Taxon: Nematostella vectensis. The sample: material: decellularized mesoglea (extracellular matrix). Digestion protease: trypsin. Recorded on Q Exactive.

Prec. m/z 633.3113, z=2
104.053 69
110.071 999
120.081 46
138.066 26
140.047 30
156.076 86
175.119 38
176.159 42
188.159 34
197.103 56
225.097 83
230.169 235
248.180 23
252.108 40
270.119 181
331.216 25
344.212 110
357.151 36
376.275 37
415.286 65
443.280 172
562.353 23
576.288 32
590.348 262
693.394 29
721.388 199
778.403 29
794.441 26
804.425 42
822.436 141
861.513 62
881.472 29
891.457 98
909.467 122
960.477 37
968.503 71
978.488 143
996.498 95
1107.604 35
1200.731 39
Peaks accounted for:
mz,ion
104.053,M immonium
110.071,H immonium
120.081,F immonium
197.103,SH-CO internal
225.097,SH internal
230.169,whole tag
252.108,y2-H2O
270.119,y2
344.212,b1
357.151,y3
415.286,a2
443.280,b2
562.353,a3
590.348,b3
693.394,a4
721.388,b4
794.441,a5
804.425,b5-H2O
822.436,b5
881.472,a6
891.457,b6-H2O
909.467,b6
968.503,a7
978.488,b7-H2O
996.498,b7
Suggested sequence: (+229.16)-NVFMTSSHN
Assignment confidence: 99%
PTMs: a TMT 6/10/11-plex tag on the N-terminus
Formula: C51[13C]4H85N14[15N]O17S
Calculated monoisotopic mass: 1264.6073 Da
Bonds covered: 7 of 8
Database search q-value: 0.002
From protein: Uncharacterized protein (NEMVEDRAFT_v1g207973, A7S7G4)
Residues: 513-521
Neutral mass: 1264.608 Da
Specificity: one end was not made by the enzyme
Residues the ladder does not order: H8-N9